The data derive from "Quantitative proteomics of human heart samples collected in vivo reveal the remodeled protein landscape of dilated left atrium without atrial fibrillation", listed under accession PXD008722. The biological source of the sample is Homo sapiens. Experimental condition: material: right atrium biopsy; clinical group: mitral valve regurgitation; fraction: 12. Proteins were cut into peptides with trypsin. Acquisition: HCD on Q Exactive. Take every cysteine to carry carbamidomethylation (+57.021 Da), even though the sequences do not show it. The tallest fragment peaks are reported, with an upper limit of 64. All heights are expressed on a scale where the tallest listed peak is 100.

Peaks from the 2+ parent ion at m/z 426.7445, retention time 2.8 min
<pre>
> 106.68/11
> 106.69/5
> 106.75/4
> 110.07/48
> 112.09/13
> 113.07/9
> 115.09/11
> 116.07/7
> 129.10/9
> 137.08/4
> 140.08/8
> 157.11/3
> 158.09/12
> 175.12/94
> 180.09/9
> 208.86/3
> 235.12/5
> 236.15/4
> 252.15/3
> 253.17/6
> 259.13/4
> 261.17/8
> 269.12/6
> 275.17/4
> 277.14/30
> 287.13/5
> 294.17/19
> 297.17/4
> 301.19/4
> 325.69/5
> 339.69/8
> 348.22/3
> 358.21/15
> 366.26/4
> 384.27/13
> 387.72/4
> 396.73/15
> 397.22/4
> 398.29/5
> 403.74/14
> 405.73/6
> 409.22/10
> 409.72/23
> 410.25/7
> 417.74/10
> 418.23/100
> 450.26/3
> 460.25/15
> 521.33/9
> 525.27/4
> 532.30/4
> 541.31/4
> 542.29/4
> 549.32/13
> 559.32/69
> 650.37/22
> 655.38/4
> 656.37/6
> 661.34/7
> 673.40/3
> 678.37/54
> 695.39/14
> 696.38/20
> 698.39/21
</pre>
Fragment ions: 110.07 (imm(H)) | 112.09 (imm(R-NH3)) | 157.11 (y1-H2O) | 158.09 (y1-NH3) | 175.12 (y1) | 275.17 (b5^2) | 277.14 (b2-NH3) | 287.13 (y2-NH3) | 294.17 (b2) | 339.69 (b6^2) | 358.21 (y6^2) | 417.74 (parent-H2O^2) | 418.23 (parent-NH3^2) | 450.26 (b4) | 460.25 (y4) | 521.33 (a5) | 532.30 (b5-NH3) | 541.31 (y5-H2O) | 542.29 (y5-NH3) | 549.32 (b5) | 559.32 (y5) | 650.37 (a6) | 661.34 (b6-NH3) | 678.37 (b6) | 698.39 (y6-NH3)
Interpretation: HRVGVER
Confidence: 99%
Mods: none; Molecular formula: C35H61N15O10; Calculated monoisotopic mass: 851.4726 Da; Share of listed intensity explained: 67%; Bond coverage: 6 of 6; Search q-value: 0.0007; Protein match: Endoplasmic reticulum metallopeptidase 1 (ERMP1, Q7Z2K6); Organism: Homo sapiens; Neutral mass: 851.474 Da